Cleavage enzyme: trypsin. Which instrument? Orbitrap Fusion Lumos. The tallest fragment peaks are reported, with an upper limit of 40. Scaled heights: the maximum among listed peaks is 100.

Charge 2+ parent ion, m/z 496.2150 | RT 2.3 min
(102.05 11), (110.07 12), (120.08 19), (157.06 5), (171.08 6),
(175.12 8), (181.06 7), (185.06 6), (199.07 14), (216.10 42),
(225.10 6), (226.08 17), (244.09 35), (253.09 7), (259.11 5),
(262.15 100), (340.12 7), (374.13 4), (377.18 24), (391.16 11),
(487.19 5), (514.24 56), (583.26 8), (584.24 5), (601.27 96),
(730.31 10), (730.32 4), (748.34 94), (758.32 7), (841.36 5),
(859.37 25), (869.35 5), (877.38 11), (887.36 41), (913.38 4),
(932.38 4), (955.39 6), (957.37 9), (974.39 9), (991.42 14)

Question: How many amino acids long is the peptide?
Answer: 8 residues in total.

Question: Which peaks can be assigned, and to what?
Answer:
102.05 immonium E
110.07 immonium H
120.08 immonium F
175.12 y1
216.10 a2
225.10 internal-SH
226.08 b2-H2O
244.09 b2
253.09 internal-HD
262.15 y2
340.12 internal-SHD
374.13 b3-NH3
377.18 y3
391.16 b3
487.19 internal-FSHD
514.24 y4
583.26 y5-H2O
584.24 y5-NH3
601.27 y5
730.32 y6-H2O
748.34 y6
859.37 y7-H2O
877.38 y7
991.42 precursor

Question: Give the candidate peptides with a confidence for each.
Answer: NEFSHDSR
Confidence: 99%

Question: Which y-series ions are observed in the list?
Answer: y1, y2, y3, y4, y5, y6 and y7.

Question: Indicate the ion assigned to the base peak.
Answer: For m/z 262.15, the assignment is y2: the last 2 residues (SR), charge 1+.

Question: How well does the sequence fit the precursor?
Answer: Error in ppm: -0.1 (calculated m/z 496.2150).